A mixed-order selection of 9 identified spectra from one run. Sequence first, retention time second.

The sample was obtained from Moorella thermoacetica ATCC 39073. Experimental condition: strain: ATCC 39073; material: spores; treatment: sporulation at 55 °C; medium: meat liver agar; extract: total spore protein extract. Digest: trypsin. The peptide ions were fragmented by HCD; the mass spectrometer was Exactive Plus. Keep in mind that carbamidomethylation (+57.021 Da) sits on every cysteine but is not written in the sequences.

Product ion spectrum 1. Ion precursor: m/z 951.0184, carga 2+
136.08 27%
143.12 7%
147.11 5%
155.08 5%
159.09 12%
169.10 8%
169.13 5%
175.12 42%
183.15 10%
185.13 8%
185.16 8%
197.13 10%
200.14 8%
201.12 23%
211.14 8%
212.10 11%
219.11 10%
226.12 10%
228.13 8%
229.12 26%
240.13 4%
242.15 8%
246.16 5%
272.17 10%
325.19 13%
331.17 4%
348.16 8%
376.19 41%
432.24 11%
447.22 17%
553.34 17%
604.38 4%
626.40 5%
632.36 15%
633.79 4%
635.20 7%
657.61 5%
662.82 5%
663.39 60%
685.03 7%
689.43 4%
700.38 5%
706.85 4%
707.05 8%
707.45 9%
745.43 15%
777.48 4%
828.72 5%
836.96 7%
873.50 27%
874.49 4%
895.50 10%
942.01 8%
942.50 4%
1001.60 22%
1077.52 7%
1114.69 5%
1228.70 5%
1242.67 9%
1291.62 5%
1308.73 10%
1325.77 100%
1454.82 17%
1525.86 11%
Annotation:
| m/z | ion |
|---|---|
| 175.12 | y1 +R |
| 246.16 | y2 +A |
| 432.24 | y3 +W |
| 632.36 | y5 +TV |
| 745.43 | y6 +I |
| 873.50 | y7 +Q |
| 1001.60 | y8 +K |
| 1114.69 | y9 +L |
| 1228.70 | y10 +N |
| 1325.77 | y11 +P |
| 663.39 | y11²⁺ |
| 1454.82 | y12 +E |
| 1525.86 | y13 +A |
| 836.96 | y14²⁺ +F |
| 229.12 | b2 +DL |
| 376.19 | b3 +F |
| 447.22 | b4 +A |
| 1308.73 | y11-NH3 |
| 201.12 | a2 |
| 942.01 | parent-H2O²⁺ |
| 942.50 | parent-NH3²⁺ |
| 200.14 | internal-NL-CO |
| 212.10 | internal-PN |
| 219.11 | internal-FA |
| 228.13 | internal-NL |
| 242.15 | internal-QI |
| 325.19 | internal-PNL |
| 348.16 | internal-FAE |
| 159.09 | Imm-W |
First choice: DLFAEPNLKQITVWAR - very high
Retention time: 71.2 min

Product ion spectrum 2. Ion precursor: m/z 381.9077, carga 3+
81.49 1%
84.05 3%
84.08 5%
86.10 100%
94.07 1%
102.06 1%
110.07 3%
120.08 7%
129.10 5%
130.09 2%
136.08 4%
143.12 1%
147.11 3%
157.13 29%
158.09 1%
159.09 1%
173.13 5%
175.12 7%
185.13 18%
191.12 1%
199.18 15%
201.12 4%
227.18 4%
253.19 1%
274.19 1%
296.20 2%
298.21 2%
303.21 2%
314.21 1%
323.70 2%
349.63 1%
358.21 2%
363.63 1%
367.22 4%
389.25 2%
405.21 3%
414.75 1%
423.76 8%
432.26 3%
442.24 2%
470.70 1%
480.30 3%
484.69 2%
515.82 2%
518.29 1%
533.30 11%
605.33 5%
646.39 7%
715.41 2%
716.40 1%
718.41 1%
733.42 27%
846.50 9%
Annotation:
| m/z | ion |
|---|---|
| 147.11 | y1 +K |
| 303.21 | y2 +R |
| 432.26 | y3 +E |
| 533.30 | y4 +T |
| 646.39 | y5 +L |
| 323.70 | y5²⁺ |
| 733.42 | y6 +S |
| 367.22 | y6²⁺ |
| 846.50 | y7 +L |
| 423.76 | y7²⁺ |
| 480.30 | y8²⁺ +L |
| 515.82 | y9²⁺ +A |
| 185.13 | b2 +LA |
| 298.21 | b3 +L |
| 129.10 | y1-H2O |
| 130.09 | y1-NH3 |
| 715.41 | y6-H2O |
| 716.40 | y6-NH3 |
| 358.21 | y6-H2O²⁺ |
| 414.75 | y7-H2O²⁺ |
| 157.13 | a2 |
| 173.13 | internal-LS-CO |
| 199.18 | internal-LL-CO |
| 201.12 | internal-LS |
| 227.18 | internal-LL |
| 296.20 | internal-LLS-H2O |
| 314.21 | internal-LLS |
| 84.05 | Imm-E-H2O |
| 84.08 | Imm-K-NH3 |
| 86.10 | Imm-L/I |
| 102.06 | Imm-E |
First choice: LALLSLTERK - very high
Retention time: 49.1 min

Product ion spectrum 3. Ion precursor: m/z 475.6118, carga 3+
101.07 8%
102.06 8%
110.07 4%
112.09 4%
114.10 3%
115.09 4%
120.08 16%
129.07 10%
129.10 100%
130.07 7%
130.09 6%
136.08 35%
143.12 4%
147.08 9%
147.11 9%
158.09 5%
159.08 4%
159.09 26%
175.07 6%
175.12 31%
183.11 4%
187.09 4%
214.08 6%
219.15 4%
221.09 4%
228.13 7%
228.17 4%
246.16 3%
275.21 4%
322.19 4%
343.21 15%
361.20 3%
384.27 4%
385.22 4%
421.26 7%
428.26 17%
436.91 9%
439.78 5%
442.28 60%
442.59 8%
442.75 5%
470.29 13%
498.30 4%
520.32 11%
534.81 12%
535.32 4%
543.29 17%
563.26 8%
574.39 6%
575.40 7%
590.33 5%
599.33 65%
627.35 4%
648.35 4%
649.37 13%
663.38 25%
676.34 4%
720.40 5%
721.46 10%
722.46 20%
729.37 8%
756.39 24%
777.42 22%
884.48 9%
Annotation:
| m/z | ion |
|---|---|
| 175.12 | y1 +R |
| 246.16 | y2 +A |
| 442.28 | y4 +PV |
| 470.29 | y8²⁺ |
| 534.81 | y9²⁺ +E |
| 663.38 | y11²⁺ +KE |
| 442.59 | y11³⁺ |
| 228.17 | b2 +VK |
| 158.09 | y1-NH3 |
| 385.22 | internal-RLD |
| 498.30 | internal-LRLD |
| 102.06 | Imm-E |
| 112.09 | Imm-R-NH3 |
First choice: VKEELRLDPVAR - very high
Retention time: 33.3 min

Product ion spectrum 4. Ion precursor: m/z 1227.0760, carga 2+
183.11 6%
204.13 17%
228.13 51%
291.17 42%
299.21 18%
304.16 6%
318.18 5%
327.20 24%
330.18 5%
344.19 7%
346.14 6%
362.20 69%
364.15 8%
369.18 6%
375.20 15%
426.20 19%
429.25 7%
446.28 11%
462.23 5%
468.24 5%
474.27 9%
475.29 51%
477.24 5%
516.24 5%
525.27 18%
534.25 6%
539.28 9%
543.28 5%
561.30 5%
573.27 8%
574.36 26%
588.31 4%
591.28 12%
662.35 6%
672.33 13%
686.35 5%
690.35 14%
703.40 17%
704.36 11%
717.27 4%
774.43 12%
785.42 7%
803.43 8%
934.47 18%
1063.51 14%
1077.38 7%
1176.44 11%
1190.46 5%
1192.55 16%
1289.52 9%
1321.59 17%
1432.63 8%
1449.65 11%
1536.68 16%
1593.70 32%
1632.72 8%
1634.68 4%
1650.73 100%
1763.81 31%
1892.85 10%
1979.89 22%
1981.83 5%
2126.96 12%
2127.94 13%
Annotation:
| m/z | ion |
|---|---|
| 204.13 | y2 +GK |
| 291.17 | y3 +S |
| 362.20 | y4 +A |
| 475.29 | y5 +I |
| 574.36 | y6 +V |
| 703.40 | y7 +E |
| 774.43 | y8 +A |
| 934.47 | y9 +C |
| 1063.51 | y10 +E |
| 1192.55 | y11 +E |
| 1321.59 | y12 +E |
| 1449.65 | y13 +Q |
| 1536.68 | y14 +S |
| 1593.70 | y15 +G |
| 1650.73 | y16 +G |
| 1763.81 | y17 +I |
| 1892.85 | y18 +E |
| 1979.89 | y19 +S |
| 2126.96 | y20 +F |
| 228.13 | b3 +GVA |
| 327.20 | b4 +V |
| 474.27 | b5 +F |
| 561.30 | b6 +S |
| 690.35 | b7 +E |
| 803.43 | b8 +I |
| 344.19 | y4-H2O |
| 1432.63 | y13-NH3 |
| 1632.72 | y16-H2O |
| 672.33 | b7-H2O |
| 785.42 | b8-H2O |
| 299.21 | a4 |
| 446.28 | a5 |
| 662.35 | a7 |
| 318.18 | internal-AVF |
| 346.14 | internal-FSE-H2O |
| 364.15 | internal-FSE |
| 477.24 | internal-FSEI |
First choice: GVAVFSEIGGSQEEECAEVIASGK - very high
Retention time: 62.0 min

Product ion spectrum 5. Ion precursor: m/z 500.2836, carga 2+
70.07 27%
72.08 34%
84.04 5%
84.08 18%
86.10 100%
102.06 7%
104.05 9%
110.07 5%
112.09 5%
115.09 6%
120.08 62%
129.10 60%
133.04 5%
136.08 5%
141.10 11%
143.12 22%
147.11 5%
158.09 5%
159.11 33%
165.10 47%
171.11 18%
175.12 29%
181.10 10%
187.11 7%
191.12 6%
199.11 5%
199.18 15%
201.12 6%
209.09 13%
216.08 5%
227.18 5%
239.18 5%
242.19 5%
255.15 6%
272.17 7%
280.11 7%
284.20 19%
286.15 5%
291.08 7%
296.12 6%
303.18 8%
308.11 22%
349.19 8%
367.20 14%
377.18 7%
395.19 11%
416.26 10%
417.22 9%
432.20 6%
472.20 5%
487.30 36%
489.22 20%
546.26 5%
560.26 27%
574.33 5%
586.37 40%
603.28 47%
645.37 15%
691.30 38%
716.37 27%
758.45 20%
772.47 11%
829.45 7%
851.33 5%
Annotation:
| m/z | ion |
|---|---|
| 175.12 | y1 +R |
| 303.18 | y2 +Q |
| 417.22 | y4 +GG |
| 546.26 | y5 +E |
| 603.28 | y6 +G |
| 716.37 | y7 +I |
| 829.45 | y8 +I |
| 171.11 | b2 +GI |
| 284.20 | b3 +I |
| 158.09 | y1-NH3 |
| 286.15 | y2-NH3 |
| 143.12 | a2 |
| 84.04 | Imm-E-H2O |
| 86.10 | Imm-L/I |
| 102.06 | Imm-E |
| 112.09 | Imm-R-NH3 |
First choice: GIIIGEGGQR - very high
Retention time: 31.9 min

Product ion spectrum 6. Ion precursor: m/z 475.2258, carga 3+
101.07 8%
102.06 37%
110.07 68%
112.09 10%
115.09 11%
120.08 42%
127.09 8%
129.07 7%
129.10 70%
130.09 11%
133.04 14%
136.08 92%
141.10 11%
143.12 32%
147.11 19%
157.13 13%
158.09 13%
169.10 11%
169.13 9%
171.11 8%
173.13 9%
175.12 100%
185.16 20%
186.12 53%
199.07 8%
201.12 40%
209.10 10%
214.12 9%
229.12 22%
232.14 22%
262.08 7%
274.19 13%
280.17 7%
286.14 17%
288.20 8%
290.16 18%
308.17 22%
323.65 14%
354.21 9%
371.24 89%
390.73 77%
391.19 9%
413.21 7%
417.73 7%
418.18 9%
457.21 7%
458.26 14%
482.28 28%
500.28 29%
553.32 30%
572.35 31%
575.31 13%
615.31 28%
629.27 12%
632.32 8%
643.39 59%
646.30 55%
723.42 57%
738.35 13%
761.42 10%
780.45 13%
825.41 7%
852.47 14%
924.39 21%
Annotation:
| m/z | ion |
|---|---|
| 175.12 | y1 +R |
| 274.19 | y2 +V |
| 371.24 | y3 +P |
| 186.12 | y3²⁺ |
| 500.28 | y4 +E |
| 615.31 | y5 +D |
| 632.32 | y10²⁺ |
| 262.08 | b2 +CT |
| 418.18 | b3 +R |
| 646.30 | b5 +LD |
| 323.65 | b5²⁺ |
| 924.39 | b7 +YD |
| 158.09 | y1-NH3 |
| 354.21 | y3-NH3 |
| 629.27 | b5-NH3 |
| 133.04 | a1 |
| 102.06 | Imm-E |
| 112.09 | Imm-R-NH3 |
| 136.08 | Imm-Y |
First choice: CTRLDYDEPVR - very high
Retention time: 29.4 min

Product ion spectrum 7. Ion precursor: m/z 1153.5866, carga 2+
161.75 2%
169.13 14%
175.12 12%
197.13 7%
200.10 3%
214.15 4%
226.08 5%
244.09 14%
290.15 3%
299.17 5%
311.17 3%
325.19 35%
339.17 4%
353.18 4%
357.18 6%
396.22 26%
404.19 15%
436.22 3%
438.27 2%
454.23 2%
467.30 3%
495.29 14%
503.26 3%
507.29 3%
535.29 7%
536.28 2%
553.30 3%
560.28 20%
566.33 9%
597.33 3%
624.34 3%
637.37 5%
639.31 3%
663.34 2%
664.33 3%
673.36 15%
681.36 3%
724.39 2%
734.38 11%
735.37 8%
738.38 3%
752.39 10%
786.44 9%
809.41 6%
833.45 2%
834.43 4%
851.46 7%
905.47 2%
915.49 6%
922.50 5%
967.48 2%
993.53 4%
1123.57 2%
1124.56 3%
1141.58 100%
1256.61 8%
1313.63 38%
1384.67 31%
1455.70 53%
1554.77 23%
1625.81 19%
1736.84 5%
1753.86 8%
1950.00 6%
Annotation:
| m/z | ion |
|---|---|
| 175.12 | y1 +R |
| 290.15 | y2 +D |
| 404.19 | y3 +N |
| 503.26 | y4 +V |
| 560.28 | y5 +G |
| 673.36 | y6 +L |
| 786.44 | y7 +I |
| 915.49 | y8 +E |
| 1141.58 | y10 +PE |
| 1256.61 | y11 +D |
| 1313.63 | y12 +G |
| 1384.67 | y13 +A |
| 1455.70 | y14 +A |
| 1554.77 | y15 +V |
| 1625.81 | y16 +A |
| 1753.86 | y17 +Q |
| 1950.00 | y19 +PV |
| 244.09 | b2 +EN |
| 357.18 | b3 +L |
| 454.23 | b4 +P |
| 553.30 | b5 +V |
| 681.36 | b6 +Q |
| 752.39 | b7 +A |
| 851.46 | b8 +V |
| 922.50 | b9 +A |
| 993.53 | b10 +A |
| 1123.57 | y10-H2O |
| 1124.56 | y10-NH3 |
| 1736.84 | y17-NH3 |
| 226.08 | b2-H2O |
| 339.17 | b3-H2O |
| 436.22 | b4-H2O |
| 535.29 | b5-H2O |
| 663.34 | b6-H2O |
| 664.33 | b6-NH3 |
| 734.38 | b7-H2O |
| 735.37 | b7-NH3 |
| 833.45 | b8-H2O |
| 834.43 | b8-NH3 |
| 905.47 | b9-NH3 |
| 724.39 | a7 |
| 169.13 | internal-PV-CO |
| 197.13 | internal-PV |
| 200.10 | internal-QA |
| 299.17 | internal-VQA |
| 325.19 | internal-NLP |
| 396.22 | internal-PVQA |
| 438.27 | internal-LPVQ |
| 495.29 | internal-PVQAV |
| 566.33 | internal-PVQAVA |
First choice: ENLPVQAVAAGDPEEILGVNDR - very high
Retention time: 66.5 min

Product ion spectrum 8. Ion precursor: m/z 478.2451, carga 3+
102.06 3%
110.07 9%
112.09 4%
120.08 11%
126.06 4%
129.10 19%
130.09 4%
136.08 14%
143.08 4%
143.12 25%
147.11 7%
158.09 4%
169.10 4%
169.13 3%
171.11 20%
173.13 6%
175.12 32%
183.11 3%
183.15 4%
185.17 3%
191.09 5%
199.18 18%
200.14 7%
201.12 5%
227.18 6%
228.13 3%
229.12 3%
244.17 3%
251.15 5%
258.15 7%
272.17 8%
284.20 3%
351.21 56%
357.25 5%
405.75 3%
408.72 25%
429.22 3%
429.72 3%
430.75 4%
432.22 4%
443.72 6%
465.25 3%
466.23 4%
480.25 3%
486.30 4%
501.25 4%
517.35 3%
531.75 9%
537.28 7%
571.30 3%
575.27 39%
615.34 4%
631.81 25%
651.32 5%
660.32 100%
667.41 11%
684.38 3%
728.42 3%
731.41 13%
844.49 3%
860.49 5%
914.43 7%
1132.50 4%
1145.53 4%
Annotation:
| m/z | ion |
|---|---|
| 175.12 | y1 +R |
| 432.22 | y3 +QE |
| 351.21 | y5²⁺ +LR |
| 408.72 | y6²⁺ +D |
| 466.23 | y7²⁺ +D |
| 531.75 | y8²⁺ +M |
| 575.27 | y9²⁺ +S |
| 631.81 | y10²⁺ +L |
| 660.32 | y11²⁺ +G |
| 171.11 | b2 +IG |
| 284.20 | b3 +L |
| 158.09 | y1-NH3 |
| 571.30 | y4-NH3 |
| 684.38 | y5-NH3 |
| 914.43 | y7-NH3 |
| 1132.50 | y9-NH3 |
| 651.32 | y11-H2O²⁺ |
| 143.12 | a2 |
| 173.13 | internal-LS-CO |
| 183.11 | internal-LS-H2O |
| 201.12 | internal-LS |
| 229.12 | internal-DL |
| 258.15 | internal-GLS |
| 102.06 | Imm-E |
| 112.09 | Imm-R-NH3 |
First choice: IGLSMDDLRQER - very high
Retention time: 45.3 min

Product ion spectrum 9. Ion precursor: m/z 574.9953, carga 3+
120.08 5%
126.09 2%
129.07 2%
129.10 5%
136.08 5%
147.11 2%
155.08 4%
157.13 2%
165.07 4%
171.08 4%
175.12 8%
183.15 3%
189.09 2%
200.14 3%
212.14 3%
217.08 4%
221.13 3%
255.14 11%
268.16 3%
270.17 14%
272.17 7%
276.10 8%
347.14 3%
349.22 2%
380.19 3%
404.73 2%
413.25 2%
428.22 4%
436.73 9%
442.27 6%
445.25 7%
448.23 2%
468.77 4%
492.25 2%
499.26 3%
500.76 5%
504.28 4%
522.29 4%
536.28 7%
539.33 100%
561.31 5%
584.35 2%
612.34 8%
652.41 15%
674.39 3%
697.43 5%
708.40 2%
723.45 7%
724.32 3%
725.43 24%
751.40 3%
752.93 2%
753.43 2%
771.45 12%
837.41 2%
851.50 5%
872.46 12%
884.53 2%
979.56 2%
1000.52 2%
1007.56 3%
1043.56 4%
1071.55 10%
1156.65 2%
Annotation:
| m/z | ion |
|---|---|
| 175.12 | y1 +R |
| 272.17 | y2 +P |
| 442.27 | y4 +GI |
| 539.33 | y5 +P |
| 270.17 | y5²⁺ |
| 652.41 | y6 +I |
| 723.45 | y7 +A |
| 851.50 | y8 +Q |
| 499.26 | b4 |
| 612.34 | b5 +L |
| 725.43 | b6 +I |
| 872.46 | b7 +M(ox) |
| 436.73 | b7²⁺ |
| 1000.52 | b8 +Q |
| 500.76 | b8²⁺ |
| 1071.55 | b9 +A |
| 536.28 | b9²⁺ |
| 255.14 | y2-NH3 |
| 708.40 | b6-NH3 |
| 428.22 | b7-NH3²⁺ |
| 492.25 | b8-NH3²⁺ |
| 200.14 | a2 |
| 584.35 | a5 |
| 697.43 | a6 |
| 1043.56 | a9 |
| 155.08 | internal-PG |
| 268.16 | internal-IPG |
| 276.10 | internal-M(ox)Q |
| 347.14 | internal-M(ox)QA |
First choice: NLRDLIM(ox)QAIPGIPR - very high
Retention time: 72.3 min